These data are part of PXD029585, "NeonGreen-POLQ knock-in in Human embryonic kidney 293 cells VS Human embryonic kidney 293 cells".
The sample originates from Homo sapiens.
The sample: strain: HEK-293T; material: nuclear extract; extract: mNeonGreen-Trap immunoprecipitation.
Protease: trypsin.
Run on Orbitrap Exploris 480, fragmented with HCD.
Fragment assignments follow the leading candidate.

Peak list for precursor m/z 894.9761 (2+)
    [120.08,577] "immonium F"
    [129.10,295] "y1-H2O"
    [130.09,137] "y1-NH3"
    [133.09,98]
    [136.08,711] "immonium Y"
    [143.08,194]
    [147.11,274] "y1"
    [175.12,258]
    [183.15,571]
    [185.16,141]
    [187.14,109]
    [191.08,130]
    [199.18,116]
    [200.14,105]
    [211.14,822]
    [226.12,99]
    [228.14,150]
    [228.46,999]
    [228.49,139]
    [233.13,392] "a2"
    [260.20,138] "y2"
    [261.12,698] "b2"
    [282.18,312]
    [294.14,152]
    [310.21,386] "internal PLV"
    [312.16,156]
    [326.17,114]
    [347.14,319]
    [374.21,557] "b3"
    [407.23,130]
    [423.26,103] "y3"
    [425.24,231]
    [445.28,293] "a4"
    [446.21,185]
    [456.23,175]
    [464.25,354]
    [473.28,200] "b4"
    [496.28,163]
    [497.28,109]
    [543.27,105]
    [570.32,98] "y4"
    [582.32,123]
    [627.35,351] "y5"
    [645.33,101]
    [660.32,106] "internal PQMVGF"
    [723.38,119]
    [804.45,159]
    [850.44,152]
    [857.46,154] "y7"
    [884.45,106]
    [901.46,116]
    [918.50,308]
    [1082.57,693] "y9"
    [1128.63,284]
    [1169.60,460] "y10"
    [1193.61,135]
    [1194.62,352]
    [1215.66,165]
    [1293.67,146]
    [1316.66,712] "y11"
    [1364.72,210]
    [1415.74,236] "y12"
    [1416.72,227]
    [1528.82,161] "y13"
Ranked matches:
- YPLVFSPQMVGFYIK - 0.99
Mods: none | Calculated mass: 1787.9321 Da | Mass error: +3.1 ppm | Share of listed intensity explained: 46% | Bond coverage: 11 of 14 | Source protein: Small subunit processome component 20 homolog (UTP20, O75691) | Protein's organism: Homo sapiens | Measured neutral mass: 1787.938 Da | Order taken from the database: Y1-P2, P7-Q8, M9-V10